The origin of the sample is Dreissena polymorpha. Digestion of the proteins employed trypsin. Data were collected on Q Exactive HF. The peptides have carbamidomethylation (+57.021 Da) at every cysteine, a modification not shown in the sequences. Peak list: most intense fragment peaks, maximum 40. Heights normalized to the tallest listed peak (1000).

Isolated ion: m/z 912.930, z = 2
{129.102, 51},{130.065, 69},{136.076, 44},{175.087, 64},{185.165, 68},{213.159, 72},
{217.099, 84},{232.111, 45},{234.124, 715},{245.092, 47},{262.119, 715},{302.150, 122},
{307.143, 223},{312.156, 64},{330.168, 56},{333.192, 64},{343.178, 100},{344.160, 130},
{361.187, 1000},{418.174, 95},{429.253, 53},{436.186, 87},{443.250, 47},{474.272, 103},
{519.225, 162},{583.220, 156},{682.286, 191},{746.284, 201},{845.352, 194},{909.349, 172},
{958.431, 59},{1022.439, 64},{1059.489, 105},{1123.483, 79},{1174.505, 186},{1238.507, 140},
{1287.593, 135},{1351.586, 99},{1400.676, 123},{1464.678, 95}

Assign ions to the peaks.
307.143 -> y2; 436.186 -> y3; 583.220 -> y4; 746.284 -> y5; 909.349 -> y6; 1022.439 -> y7; 1123.483 -> y8; 1238.507 -> y9; 1351.586 -> y10; 1464.678 -> y11; 262.119 -> b2; 361.187 -> b3; 474.272 -> b4; 129.102 -> y1-H2O; 418.174 -> y3-H2O; 519.225 -> y4-CH4SO; 682.286 -> y5-CH4SO; 845.352 -> y6-CH4SO; 958.431 -> y7-CH4SO; 1059.489 -> y8-CH4SO; 1174.505 -> y9-CH4SO; 1287.593 -> y10-CH4SO; 1400.676 -> y11-CH4SO; 245.092 -> b2-NH3; 343.178 -> b3-H2O; 344.160 -> b3-NH3; 234.124 -> a2; 333.192 -> a3; 185.165 -> int VL-CO; 213.159 -> int VL; 312.156 -> int LDT-H2O; 330.168 -> int LDT; 443.250 -> int LLDT; 136.076 -> imm(Y)

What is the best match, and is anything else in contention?
  NFVLLDTLYYM[Oxidation]ECK [near certain, 99%]

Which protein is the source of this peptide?
Sushi domain-containing protein (DPMN_097607, A0A9D4R5W0), residues 132 to 145.

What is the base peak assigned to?
m/z 361.187 represents b3, namely the first 3 residues (NFV), charge 1+.

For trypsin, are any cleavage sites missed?
None.